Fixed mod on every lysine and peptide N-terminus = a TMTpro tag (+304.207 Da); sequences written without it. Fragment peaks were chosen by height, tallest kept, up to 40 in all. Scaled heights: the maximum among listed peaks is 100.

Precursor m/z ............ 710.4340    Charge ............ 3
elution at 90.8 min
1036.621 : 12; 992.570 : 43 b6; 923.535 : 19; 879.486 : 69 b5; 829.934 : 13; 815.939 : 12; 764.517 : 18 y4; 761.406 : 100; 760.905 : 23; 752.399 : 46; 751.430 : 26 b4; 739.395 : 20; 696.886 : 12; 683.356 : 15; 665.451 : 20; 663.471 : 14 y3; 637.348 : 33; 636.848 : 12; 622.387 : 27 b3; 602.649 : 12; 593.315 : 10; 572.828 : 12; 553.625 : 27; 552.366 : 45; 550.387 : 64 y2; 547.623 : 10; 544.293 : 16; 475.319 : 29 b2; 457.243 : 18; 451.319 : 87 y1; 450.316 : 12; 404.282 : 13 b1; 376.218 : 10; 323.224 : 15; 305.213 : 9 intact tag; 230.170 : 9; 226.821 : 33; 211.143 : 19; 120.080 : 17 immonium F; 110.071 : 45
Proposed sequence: VAFEQIPLYTLVK, probability 50%; else VAFEQLPLYTLVK, probability 50%
Precursor neutral mass: 2128.280 Da

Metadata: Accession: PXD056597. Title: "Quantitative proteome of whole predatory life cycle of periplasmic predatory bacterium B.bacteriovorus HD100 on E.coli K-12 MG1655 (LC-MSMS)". Species of origin: Bdellovibrio bacteriovorus HD100. Experimental condition: strain: HD100 and K-12 MG1655; material: cell pellet; genotype: wild type; medium: Ca/HEPES buffer. The enzyme used for digestion was trypsin. For these measurements the instrument was Orbitrap Fusion Lumos.